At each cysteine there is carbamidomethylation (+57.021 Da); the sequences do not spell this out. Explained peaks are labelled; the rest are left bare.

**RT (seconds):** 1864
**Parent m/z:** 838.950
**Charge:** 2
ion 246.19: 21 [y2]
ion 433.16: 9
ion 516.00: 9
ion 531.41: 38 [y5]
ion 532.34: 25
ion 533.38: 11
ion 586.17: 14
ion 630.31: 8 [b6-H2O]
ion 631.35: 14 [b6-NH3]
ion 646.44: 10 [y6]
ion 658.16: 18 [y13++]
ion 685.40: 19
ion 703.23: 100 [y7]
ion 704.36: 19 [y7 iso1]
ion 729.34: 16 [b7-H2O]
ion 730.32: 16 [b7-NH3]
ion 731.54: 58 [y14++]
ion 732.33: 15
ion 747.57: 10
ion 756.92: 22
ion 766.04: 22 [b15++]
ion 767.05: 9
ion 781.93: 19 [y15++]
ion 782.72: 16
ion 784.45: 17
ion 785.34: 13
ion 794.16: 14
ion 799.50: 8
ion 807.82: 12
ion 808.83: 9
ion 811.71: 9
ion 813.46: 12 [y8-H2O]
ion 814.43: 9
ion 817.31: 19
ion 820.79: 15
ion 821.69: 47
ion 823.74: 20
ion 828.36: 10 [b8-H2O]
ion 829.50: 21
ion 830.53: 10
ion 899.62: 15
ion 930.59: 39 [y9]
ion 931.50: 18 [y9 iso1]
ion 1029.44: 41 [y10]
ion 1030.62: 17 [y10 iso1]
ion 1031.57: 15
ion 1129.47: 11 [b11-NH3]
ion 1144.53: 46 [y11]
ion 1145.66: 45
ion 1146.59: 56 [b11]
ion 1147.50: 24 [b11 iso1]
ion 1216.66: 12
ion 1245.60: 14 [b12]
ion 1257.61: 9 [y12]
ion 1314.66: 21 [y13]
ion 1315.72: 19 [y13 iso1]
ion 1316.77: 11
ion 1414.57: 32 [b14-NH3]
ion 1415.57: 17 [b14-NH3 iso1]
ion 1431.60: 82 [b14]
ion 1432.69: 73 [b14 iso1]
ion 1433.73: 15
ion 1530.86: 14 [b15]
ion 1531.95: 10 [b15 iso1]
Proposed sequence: NTFGIDVVKGDVADVK [99%]
Modifications: none; Monoisotopic mass: 1675.8781 Da; Bond coverage: 13 of 15; From protein: CCT-beta (Tb11.42.0003, Q386W9); Measured neutral mass: 1675.885 Da; Residues whose order the peaks leave open: V8-K9, A13-D14

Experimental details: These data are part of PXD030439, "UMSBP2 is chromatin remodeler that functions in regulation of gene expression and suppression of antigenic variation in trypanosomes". The biological source of the sample is Trypanosoma brucei. The study examines whether the Trypanosoma brucei zinc-finger protein UMSBP2 acts as a chromatin remodeler. Proteins binding UMSBP2 were captured from cell lysate on an affinity column carrying UMSBP2, eluted with high salt, separated by SDS-PAGE, and gel bands were identified by LC-MS/MS. The sample: material: cell lysate; treatment: affinity pull-down with TbUMSBP2 bait; extract: high-salt eluate, SDS-PAGE gel band, tryptic digest. The proteins were cleaved with trypsin. The instrument was LTQ Orbitrap, and the fragmentation method was CID. Expect fragment mass errors of up to 0.5 m/z.